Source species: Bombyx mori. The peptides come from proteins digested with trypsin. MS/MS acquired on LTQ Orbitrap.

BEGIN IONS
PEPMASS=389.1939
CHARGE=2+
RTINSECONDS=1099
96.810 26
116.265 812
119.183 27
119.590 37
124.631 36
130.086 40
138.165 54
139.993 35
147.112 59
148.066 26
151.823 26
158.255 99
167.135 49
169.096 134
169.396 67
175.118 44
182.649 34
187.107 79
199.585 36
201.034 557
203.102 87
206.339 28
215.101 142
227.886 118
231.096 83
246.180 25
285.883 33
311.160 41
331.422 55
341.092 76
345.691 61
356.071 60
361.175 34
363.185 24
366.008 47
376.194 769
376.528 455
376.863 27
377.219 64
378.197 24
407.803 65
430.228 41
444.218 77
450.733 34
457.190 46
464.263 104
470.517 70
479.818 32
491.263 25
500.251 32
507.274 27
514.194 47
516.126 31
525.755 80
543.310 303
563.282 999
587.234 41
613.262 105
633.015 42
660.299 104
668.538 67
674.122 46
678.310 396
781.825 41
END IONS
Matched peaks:
* 130.09 = y1-NH3
* 147.11 = y1
* 187.11 = a2
* 215.10 = b2
* 246.18 = y2
* 377.22 = y3
* 514.19 = b5-H2O
* 563.28 = y5
* 613.26 = b6-H2O
* 660.30 = y6-H2O
* 678.31 = y6
Sequence: VDGQ[Deamidated]MVK (prob. 95%)
Chemical formula: C32H56N8O12S; Precursor error: -0.8 ppm; Matched intensity: 28%; Cleavages seen: 5 of 6; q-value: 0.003; Neutral mass: 776.373 Da